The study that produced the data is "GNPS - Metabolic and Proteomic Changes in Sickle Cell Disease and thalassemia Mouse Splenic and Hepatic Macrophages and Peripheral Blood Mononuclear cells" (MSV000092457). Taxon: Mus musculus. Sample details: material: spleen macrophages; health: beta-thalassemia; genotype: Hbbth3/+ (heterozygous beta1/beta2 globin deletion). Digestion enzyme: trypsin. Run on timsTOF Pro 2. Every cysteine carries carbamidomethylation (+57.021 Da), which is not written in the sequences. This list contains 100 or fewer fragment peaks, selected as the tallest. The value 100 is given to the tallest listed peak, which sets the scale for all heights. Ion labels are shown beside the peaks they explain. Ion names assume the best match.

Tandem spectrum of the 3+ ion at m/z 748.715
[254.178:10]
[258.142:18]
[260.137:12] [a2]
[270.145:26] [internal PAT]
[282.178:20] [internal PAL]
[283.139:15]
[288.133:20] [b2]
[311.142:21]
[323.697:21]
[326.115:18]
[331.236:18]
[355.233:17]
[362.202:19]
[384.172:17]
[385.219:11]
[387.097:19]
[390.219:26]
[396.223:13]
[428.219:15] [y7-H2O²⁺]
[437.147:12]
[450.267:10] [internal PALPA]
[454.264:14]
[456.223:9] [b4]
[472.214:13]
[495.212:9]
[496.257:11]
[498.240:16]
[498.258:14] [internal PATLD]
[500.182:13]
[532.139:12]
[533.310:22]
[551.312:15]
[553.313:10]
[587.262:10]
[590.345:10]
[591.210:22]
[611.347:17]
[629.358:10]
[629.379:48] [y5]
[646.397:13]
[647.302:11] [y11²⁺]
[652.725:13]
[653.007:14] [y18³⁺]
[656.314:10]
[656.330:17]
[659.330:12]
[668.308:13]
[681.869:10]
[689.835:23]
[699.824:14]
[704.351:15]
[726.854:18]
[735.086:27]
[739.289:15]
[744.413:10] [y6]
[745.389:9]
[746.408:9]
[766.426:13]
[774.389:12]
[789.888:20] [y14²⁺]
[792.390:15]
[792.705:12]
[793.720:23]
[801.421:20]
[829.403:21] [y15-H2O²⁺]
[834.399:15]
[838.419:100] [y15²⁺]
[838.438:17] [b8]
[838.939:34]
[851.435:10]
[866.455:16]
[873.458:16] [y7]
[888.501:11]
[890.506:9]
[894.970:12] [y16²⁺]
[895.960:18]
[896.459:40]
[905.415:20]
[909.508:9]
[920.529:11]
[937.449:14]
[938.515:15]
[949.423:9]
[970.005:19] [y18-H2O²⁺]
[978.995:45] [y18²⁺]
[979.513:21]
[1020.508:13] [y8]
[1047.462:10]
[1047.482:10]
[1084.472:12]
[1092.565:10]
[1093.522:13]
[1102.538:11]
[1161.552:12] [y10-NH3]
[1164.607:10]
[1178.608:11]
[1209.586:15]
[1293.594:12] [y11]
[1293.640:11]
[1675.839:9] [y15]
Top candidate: TWPALPATLDSAFEDPQTKR - 0.99
Molecular formula: C101H154N26O32; Share of listed intensity explained: 31%; Bonds covered: 10 of 19; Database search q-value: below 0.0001; Source protein: Matrix metalloproteinase-9 (Mmp9, P41245); Protein's organism: Mus musculus; Order not fixed by the main ion series: T1-W2, P3-A4, A7-T8, D10-A12, P16-R20